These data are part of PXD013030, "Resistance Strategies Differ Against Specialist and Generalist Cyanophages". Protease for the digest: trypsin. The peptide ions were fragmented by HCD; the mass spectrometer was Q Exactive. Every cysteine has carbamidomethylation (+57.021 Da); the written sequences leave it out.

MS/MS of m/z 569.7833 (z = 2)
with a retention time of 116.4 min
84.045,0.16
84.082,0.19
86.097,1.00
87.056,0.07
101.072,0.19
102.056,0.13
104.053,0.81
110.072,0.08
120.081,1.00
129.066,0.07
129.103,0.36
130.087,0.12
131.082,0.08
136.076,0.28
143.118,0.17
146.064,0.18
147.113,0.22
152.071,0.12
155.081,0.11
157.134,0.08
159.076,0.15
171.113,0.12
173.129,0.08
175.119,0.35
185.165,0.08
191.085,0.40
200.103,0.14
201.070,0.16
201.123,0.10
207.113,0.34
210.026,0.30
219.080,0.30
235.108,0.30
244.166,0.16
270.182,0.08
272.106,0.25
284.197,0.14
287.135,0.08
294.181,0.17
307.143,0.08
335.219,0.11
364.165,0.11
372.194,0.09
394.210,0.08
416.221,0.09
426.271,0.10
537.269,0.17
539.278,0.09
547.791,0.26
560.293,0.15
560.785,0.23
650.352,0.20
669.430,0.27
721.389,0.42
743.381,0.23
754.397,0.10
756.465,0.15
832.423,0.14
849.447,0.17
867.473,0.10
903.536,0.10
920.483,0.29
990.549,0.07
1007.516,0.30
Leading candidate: MSAQALNEFK - very high
PTMs: none
Chemical formula: C49H79N13O16S
Precursor mass error: +2.8 ppm
Cleavages seen: 8 of 9
Observed mass: 1137.552 Da
Ion assignments: 86.097 is immonium L/I | 120.081 is immonium F | 104.053 is immonium M | 721.389 is y6 | 191.085 is a2 | 129.103 is y1-H2O | 219.080 is b2 | 1007.516 is y9 | 920.483 is y8 | 272.106 is b3-H2O | 147.113 is y1 | 650.352 is y5 | 101.072 is immonium Q | 84.082 is immonium K-NH3 | 294.181 is y2 | 537.269 is y4 | 849.447 is y7 | 84.045 is immonium E-H2O | 201.070 is b2-H2O | 159.076 is int SA | 200.103 is int AQ | 832.423 is y7-NH3 | 102.056 is immonium E | 130.087 is y1-NH3 | 416.221 is y7-H2O++ | 287.135 is int SAQ | 131.082 is int SA-CO | 87.056 is immonium N